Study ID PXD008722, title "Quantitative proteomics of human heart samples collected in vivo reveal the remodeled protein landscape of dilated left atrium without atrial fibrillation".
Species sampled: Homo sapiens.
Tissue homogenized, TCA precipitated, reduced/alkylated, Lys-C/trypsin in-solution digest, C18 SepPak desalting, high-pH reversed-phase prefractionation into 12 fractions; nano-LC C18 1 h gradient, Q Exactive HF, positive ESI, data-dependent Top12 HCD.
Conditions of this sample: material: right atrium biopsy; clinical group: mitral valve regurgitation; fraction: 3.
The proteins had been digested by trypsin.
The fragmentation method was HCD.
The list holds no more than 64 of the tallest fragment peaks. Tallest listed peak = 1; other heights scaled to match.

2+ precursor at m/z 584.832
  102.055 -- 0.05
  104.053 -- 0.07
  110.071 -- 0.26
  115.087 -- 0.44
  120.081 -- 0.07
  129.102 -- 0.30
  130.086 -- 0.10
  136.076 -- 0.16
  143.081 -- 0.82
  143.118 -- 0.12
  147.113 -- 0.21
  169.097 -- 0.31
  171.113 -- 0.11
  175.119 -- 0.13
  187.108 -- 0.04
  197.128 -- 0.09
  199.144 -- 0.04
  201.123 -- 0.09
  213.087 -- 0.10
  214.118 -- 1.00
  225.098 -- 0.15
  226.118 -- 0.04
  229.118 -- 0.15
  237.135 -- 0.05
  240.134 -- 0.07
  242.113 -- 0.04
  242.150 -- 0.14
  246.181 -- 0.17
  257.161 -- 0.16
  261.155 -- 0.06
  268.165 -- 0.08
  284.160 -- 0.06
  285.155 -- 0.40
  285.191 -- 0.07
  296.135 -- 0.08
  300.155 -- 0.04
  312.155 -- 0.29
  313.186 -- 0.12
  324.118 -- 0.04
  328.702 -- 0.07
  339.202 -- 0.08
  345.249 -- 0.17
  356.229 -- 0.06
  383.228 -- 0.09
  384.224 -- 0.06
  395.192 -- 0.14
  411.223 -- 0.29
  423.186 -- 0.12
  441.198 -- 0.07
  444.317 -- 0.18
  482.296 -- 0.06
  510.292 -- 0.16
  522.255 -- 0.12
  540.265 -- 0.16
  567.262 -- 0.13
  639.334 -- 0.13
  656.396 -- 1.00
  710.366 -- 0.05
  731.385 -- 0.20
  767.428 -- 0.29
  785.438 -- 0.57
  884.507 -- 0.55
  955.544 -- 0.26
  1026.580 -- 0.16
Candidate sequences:
1. AAAAVEPDVVVK: 0.99
Mods: none | Formula: C52H89N13O17 | Intensity explained: 73% | Source protein: Selenoprotein S (SELENOS, Q9BQE4) | Position in protein: 66-77
Peak annotations:
mz,ion
147.11,y1
246.18,y2
345.25,y3
444.32,y4
656.40,y6
328.70,y6(2+)
785.44,y7
884.51,y8
955.54,y9
1026.58,y10
143.08,b2
214.12,b3
285.16,b4
384.22,b5
129.10,y1-18
130.09,y1-17
767.43,y7-18
115.09,a2
257.16,a4
356.23,a5
143.12,AV-28 internal
171.11,AV internal
199.14,VV internal
201.12,VE-28 internal
213.09,PD internal
229.12,VE internal
242.15,AAV internal
300.16,AVE internal
312.16,PDV internal
313.19,AAAV internal
411.22,PDVV internal
441.20,VEPD internal
510.29,PDVVV internal
102.06,Imm-E